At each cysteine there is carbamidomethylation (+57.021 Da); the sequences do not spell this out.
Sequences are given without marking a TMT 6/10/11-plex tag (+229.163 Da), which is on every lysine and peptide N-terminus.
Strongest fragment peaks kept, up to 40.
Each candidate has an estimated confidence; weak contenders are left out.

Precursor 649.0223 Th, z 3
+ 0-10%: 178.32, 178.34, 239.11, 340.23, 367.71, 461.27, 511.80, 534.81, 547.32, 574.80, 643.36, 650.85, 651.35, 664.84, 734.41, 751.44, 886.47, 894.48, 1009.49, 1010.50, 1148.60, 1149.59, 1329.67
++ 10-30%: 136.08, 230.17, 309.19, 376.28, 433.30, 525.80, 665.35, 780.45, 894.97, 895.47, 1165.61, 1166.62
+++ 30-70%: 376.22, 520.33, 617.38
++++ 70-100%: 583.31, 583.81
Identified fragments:
imm Y 136.08
intact tag 230.17
y4²⁺ 309.19
b4-NH3²⁺ 367.71
b4²⁺ 376.22
y1 376.28
y2 433.30
b6²⁺ 461.27
y3 520.33
b7²⁺ 525.80
b8-NH3²⁺ 574.80
b8²⁺ 583.31
b8²⁺+i 583.81
y4 617.38
b9²⁺ 664.84
b4-NH3 734.41
b4 751.44
y5 780.45
y6 895.47
b8-NH3 1148.60
b8-NH3+i 1149.59
b8 1165.61
b8+i 1166.62
Proposed peptides:
  HRLDLGEDYPSGK 99%
PTMs: only the fixed ones
Chemical formula: C80[13C]8H139N21[15N]2O26
Precursor mass error: -1.0 ppm
Matched intensity: 84%
Protein: ATP-dependent RNA helicase DHX15 (DHX15, O43143)
Taxon: Homo sapiens
Neutral mass: 1944.045 Da
Order taken from the database: H1-D4, L5-G6

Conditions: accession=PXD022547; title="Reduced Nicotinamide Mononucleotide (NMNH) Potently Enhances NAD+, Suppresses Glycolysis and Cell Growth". The sample derives from Homo sapiens. The sample: material: cultured cells. Protease for the digest: trypsin. Instrument: Orbitrap Fusion Lumos; fragmentation: HCD.